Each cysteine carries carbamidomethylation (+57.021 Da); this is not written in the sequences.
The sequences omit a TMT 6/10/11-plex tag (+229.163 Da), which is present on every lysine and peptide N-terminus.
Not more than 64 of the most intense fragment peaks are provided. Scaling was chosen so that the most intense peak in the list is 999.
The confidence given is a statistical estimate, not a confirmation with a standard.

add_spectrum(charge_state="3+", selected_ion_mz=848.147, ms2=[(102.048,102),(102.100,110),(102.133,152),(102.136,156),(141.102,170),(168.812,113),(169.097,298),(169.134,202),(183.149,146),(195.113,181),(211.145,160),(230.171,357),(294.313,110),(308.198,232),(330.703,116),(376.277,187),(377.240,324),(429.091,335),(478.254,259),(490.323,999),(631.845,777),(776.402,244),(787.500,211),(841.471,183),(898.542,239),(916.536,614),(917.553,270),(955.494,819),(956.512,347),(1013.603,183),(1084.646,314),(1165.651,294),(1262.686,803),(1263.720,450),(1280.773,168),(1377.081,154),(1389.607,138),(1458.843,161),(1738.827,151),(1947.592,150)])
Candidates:
* FIPLSEPAPVPPIPNEQQLAR	very likely
Modifications: only the fixed ones
Intensity explained: 60%
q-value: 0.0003
Observed mass: 2541.419 Da
What each peak is: int PA-CO 141.102, int PA 169.097, int IP-CO 183.149, int PP 195.113, int IP 211.145, cleaved tag 230.171, int PPI 308.198, b1 377.240, y8++ 478.254, b2 490.323, y11++ 631.845, b5 787.500, b6 916.536, y8 955.494, b7 1013.603, y10 1165.651, y11 1262.686

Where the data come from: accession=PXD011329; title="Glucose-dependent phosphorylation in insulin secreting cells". Sample: Rattus norvegicus. Sample conditions: strain: INS-1E; material: cell lysate; medium: Krebs-Ringer bicarbonate HEPES buffer; multiplexed conditions: high glucose 16.7 mM and low glucose 2.5 mM at 5, 30 and 60 min. enzyme=trypsin. Mass spectrometer: LTQ Orbitrap Elite.